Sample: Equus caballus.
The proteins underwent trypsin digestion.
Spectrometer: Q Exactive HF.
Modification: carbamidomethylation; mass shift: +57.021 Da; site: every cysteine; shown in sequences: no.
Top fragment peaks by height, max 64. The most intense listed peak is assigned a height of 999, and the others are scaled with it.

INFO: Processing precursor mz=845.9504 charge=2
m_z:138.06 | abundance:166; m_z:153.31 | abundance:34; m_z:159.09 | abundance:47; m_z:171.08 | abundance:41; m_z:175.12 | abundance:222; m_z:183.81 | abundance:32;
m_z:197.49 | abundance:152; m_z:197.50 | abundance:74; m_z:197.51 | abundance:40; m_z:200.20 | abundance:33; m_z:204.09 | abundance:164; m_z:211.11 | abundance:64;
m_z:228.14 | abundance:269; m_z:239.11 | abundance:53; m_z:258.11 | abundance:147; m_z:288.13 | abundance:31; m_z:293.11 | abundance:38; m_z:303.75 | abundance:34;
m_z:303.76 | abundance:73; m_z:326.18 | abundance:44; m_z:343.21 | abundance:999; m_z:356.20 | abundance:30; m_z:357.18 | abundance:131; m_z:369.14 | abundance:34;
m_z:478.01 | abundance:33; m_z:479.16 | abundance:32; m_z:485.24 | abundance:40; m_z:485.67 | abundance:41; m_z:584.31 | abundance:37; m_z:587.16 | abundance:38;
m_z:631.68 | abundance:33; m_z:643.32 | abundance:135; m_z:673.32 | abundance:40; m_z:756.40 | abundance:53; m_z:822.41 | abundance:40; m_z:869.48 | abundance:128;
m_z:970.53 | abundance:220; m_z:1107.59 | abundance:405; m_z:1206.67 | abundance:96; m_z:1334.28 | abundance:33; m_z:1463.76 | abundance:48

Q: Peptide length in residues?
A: 15 residues.

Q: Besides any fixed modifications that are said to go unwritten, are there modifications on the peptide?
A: No, none to report.

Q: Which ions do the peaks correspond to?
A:
| m/z | ion |
|---|---|
| 175.12 | y1 |
| 343.21 | y3 |
| 643.32 | y6 |
| 756.40 | y7 |
| 869.48 | y8 |
| 970.53 | y9 |
| 1107.59 | y10 |
| 1206.67 | y11 |
| 1463.76 | y13 |
| 228.14 | b2 |
| 357.18 | b3 |
| 485.24 | b4 |
| 584.31 | b5 |
| 822.41 | b7 |
| 326.18 | y3-NH3 |
| 211.11 | b2-NH3 |
| 239.11 | internal HT |
| 258.11 | internal QE |

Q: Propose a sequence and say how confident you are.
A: VQEQVHTLLGQDPAR, 99%